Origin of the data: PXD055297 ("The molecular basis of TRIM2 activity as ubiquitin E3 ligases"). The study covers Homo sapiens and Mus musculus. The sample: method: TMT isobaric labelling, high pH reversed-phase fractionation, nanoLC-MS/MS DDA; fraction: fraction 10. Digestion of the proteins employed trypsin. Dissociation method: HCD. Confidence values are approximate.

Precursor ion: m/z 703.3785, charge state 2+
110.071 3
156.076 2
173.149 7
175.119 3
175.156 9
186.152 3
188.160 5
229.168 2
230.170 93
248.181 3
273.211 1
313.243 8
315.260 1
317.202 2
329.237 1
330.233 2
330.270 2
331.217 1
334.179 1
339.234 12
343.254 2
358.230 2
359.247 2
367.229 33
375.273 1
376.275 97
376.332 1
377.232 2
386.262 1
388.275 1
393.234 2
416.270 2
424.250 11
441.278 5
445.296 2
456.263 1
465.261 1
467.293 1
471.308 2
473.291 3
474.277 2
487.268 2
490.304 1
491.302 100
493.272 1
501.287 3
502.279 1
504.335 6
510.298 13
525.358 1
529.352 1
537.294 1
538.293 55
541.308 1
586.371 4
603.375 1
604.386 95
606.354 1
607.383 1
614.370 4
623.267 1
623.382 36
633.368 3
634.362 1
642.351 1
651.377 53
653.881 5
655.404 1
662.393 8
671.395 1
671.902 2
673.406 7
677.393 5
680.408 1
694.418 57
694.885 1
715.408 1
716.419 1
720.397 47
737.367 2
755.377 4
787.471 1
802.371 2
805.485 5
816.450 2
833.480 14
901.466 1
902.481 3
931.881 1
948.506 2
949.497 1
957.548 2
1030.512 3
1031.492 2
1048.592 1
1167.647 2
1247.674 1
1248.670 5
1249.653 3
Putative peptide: [TMT6plex]-HGNLC[Trioxidation]LDK[TMT6plex]
Match probability: 0.90
Modifications: a TMT 6/10/11-plex tag on the N-terminus, trioxidation on C5 and a TMT 6/10/11-plex tag on K8
Elemental formula: C53[13C]8H102N14[15N]2O19S
Calculated monoisotopic mass: 1404.7437 Da
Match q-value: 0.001
Order not shown by the fragments: none
Explained peaks:
ion	m/z
immonium H	110.071
cleaved tag	230.170
a1	339.234
y1-NH3	359.247
b1	367.229
y1	376.275
b2	424.250
y2-H2O	473.291
y2-NH3	474.277
y2	491.302
a3	510.298
b3	538.293
y3-H2O	586.371
y3	604.386
a4	623.382
b4-H2O	633.368
b4	651.377
y4-H2O	737.367
y4	755.377
b5	802.371